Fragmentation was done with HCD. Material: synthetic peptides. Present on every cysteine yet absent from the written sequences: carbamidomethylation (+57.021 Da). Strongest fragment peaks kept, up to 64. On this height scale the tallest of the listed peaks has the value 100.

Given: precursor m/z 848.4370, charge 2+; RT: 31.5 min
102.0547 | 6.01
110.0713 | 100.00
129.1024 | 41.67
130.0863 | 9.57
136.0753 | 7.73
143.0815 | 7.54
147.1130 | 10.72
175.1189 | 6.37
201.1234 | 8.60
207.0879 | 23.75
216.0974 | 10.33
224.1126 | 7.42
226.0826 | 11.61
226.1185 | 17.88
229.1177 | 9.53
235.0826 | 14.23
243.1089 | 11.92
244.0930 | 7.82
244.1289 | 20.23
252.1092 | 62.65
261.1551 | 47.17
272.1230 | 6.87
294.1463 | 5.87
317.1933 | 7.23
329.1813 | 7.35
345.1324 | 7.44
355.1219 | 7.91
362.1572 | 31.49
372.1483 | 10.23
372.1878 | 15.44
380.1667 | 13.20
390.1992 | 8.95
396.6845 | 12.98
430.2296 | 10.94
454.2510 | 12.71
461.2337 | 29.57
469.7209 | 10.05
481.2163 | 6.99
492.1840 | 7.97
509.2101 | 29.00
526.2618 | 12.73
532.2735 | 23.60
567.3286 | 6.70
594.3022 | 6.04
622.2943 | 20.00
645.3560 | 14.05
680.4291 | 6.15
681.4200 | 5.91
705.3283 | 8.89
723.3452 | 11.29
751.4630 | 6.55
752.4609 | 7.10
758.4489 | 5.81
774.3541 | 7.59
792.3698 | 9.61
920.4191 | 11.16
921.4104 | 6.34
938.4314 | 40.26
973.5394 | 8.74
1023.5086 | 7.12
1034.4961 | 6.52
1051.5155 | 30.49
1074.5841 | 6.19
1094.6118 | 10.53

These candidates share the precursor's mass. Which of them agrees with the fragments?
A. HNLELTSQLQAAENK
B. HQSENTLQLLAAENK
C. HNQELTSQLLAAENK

HNQELTSQLLAAENK (C).

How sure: 99%
Ions assigned: 147.1130 = y(1) +K, 261.1551 = y(2) +N, 390.1992 = y(3) +E, 461.2337 = y(4) +A, 532.2735 = y(5) +A, 645.3560 = y(6) +L, 758.4489 = y(7) +L, 973.5394 = y(9) +SQ, 1074.5841 = y(10) +T, 252.1092 = b(2) +HN, 380.1667 = b(3) +Q, 509.2101 = b(4) +E, 622.2943 = b(5) +L, 723.3452 = b(6) +T, 938.4314 = b(8) +SQ, 469.7209 = b(8)(2+), 1051.5155 = b(9) +L, 526.2618 = b(9)(2+), 129.1024 = y(1)-H2O, 130.0863 = y(1)-NH3, 244.1289 = y(2)-NH3, 372.1878 = y(3)-H2O, 235.0826 = b(2)-NH3, 362.1572 = b(3)-H2O, 492.1840 = b(4)-NH3, 705.3283 = b(6)-H2O, 792.3698 = b(7)-H2O, 396.6845 = b(7)-H2O(2+), 920.4191 = b(8)-H2O, 921.4104 = b(8)-NH3, 1034.4961 = b(9)-NH3, 224.1126 = a(2), 481.2163 = a(4), 594.3022 = a(5), 143.0815 = internal-AA, 216.0974 = internal-SQ, 226.0826 = internal-EN-H2O, 243.1089 = internal-NQ, 244.0930 = internal-EN, 272.1230 = internal-AAE, 329.1813 = internal-SQL, 372.1483 = internal-NQE, 430.2296 = internal-LTSQ, 102.0547 = immonium E, 110.0713 = immonium H